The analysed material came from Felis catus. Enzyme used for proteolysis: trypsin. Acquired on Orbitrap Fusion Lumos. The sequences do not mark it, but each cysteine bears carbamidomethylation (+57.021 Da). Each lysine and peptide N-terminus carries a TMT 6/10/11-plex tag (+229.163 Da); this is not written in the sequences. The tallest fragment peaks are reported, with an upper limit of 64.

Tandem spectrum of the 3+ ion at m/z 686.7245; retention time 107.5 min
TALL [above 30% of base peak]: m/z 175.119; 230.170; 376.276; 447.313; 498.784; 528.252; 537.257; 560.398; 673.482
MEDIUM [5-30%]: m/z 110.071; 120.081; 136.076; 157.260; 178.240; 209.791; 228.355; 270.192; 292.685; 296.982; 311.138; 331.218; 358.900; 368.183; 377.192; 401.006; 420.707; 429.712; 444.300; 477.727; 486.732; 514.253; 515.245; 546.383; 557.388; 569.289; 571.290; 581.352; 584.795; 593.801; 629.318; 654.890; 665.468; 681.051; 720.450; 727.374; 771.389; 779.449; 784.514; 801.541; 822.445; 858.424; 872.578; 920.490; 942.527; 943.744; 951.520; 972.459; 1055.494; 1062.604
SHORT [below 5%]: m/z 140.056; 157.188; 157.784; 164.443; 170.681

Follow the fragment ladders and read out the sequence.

The 3+ precursor ion, m/z 686.7245, has neutral mass 2057.152 Da.

The y ladder begins at 19.018 (water plus a proton) and is read from the C-terminus:
y1 376.276: +357.258 = K(+229.16)
y2 447.313: +71.037 = A
y3 560.398: +113.085 = L/I
y4 673.482: +113.084 = L/I
y5 801.541: +128.059 = Q
y6 872.578: +71.037 = A
From the last y ion to the intact peptide (MH+): 1185.58 = a stretch that the mass alone does not identify

Stepping through the b ions from the N-terminus, beginning from a proton (1.007):
b? 569.289: +568.282 = a stretch that the mass alone does not identify
b? 771.389: +202.100 = maybe T + T
b? 858.424: +87.035 = S
b? 972.459: +114.035 = N

b 972.459 plus y 872.578 differs from the neutral mass plus two protons by 214.13 = a gap that fits L/I + T (order open)

From these steps alone: [568.282][202.100]SN[214.13]AQLLAK. Mass does not tell L from I, so L stands for either.

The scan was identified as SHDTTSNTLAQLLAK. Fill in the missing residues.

568.282 = (+229.16)-SHD (calculated 568.281)
202.100 = TT (calculated 202.095)
214.13 = TL (calculated 214.132)
Calculated mass 2057.152 Da; observed 2057.152 Da.

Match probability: 99%
Identified fragments:
* 376.28 = y1+
* 447.31 = y2+
* 560.40 = y3+
* 673.48 = y4+
* 801.54 = y5+
* 872.58 = y6+
* 569.29 = b3+
* 771.39 = b5+
* 858.42 = b6+
* 429.71 = b6++
* 972.46 = b7+
* 486.73 = b7++
* 537.26 = b8++
* 593.80 = b9++
* 629.32 = b10++
* 784.51 = y5-NH3+
* 377.19 = b5-H2O++
* 420.71 = b6-H2O++
* 477.73 = b7-H2O++
* 1055.49 = b8-H2O+
* 528.25 = b8-H2O++
* 584.80 = b9-H2O++
* 681.05 = precursor-NH3+++
* 110.07 = imm(H)
* 230.17 = whole tag